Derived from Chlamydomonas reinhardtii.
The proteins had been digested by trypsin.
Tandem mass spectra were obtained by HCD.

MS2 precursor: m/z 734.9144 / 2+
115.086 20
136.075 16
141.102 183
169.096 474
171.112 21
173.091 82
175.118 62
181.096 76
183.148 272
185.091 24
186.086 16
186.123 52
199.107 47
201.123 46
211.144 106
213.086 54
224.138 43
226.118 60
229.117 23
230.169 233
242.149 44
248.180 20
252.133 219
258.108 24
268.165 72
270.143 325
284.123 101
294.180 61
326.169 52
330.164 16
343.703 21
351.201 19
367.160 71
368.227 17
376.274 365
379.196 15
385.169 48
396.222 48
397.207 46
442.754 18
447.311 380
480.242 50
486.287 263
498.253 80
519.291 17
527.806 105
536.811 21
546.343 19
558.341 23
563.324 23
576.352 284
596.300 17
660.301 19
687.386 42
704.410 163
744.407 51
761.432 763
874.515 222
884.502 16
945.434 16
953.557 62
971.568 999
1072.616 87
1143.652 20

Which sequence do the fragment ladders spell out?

A precursor at m/z 734.9144 with charge 2+ means a neutral mass of 1467.814 Da.

The y series is read from the C-terminus and starts from water plus a proton (19.018):
y1 376.274: +357.256 = K(+229.16)
y2 447.311: +71.037 = A
y3 576.352: +129.041 = E
y4 704.410: +128.058 = Q
y5 761.432: +57.022 = G
y6 874.515: +113.083 = L/I
y7 971.568: +97.053 = P
y8 1072.616: +101.048 = T
y9 1143.652: +71.036 = A
The gap from the last y ion to the whole peptide (MH+) is 325.17, which corresponds to residues left unassigned

b series, N-terminal residue first, counted from a proton (1.007):
b2 229.117: +228.110 = a gap that could be D + L/I, or E + V, or M + P
b3 326.169: +97.052 = P
b4 397.207: +71.038 = A
b5 498.253: +101.046 = T

Result: {228.110}PATPLGQEAK[TMT6plex], incomplete where a mass is shown. L is written for L/I.

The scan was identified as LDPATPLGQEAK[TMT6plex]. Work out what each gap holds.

LD accounts for the 228.110 gap (calc. 228.111).
Peptide mass: 1467.814 Da (calculated).

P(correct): 0.99
Fragment matches:
mz,ion
141.102,internal-PA-CO
169.096,internal-PA
171.112,internal-LG
173.091,internal-AT
181.096,internal-TP-H2O
183.148,internal-PL-CO
185.091,internal-DP-CO
186.086,internal-GQ
199.107,internal-TP
201.123,a2
211.144,internal-PL
213.086,internal-DP
229.117,b2
230.169,whole tag
252.133,internal-PAT-H2O
258.108,internal-QE
268.165,internal-PLG
270.143,internal-PAT
284.123,internal-DPA
326.169,b3
376.274,y1
379.196,b4-H2O
385.169,internal-DPAT
396.222,internal-PLGQ
397.207,b4
447.311,y2
480.242,b5-H2O
486.287,y7++
498.253,b5
527.806,y8-H2O++
536.811,y8++
558.341,y3-H2O
563.324,y9-H2O++
576.352,y3
596.300,internal-PLGQEA
687.386,y4-NH3
704.410,y4
744.407,y5-NH3
761.432,y5
874.515,y6
953.557,y7-H2O
971.568,y7
1072.616,y8
1143.652,y9